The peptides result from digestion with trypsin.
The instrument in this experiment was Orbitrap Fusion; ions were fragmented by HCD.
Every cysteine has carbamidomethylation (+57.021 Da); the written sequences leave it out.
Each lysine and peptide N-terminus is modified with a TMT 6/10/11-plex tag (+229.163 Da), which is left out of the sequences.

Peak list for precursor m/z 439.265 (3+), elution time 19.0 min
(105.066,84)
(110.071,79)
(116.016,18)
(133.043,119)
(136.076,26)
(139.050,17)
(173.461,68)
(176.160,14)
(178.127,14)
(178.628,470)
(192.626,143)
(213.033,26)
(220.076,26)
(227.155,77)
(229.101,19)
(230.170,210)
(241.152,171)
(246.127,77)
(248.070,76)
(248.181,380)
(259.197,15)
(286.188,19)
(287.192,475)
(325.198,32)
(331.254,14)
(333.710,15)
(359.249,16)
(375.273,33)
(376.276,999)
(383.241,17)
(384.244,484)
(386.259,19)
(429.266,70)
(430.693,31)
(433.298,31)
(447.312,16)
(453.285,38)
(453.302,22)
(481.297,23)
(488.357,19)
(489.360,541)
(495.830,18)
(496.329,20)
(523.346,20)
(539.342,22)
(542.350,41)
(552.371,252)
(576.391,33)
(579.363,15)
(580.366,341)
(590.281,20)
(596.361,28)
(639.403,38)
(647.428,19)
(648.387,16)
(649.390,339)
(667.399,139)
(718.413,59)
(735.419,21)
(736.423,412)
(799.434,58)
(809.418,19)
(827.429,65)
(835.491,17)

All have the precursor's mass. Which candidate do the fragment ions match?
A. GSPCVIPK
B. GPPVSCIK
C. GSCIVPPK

Candidate B: GPPVSCIK.

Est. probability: 99%
Fragment assignments:
133.043,imm. C(cam)
220.076,internal-SC-CO
230.170,tag ion
248.070,internal-SC
259.197,a1
287.192,b1
325.198,y3++
359.249,y1-NH3
376.276,y1
384.244,b2
453.302,a3
481.297,b3
489.360,y2
552.371,a4
580.366,b4
639.403,a5
649.390,y3
667.399,b5
718.413,y4-H2O
736.423,y4
799.434,a6
809.418,b6-H2O
827.429,b6
835.491,y5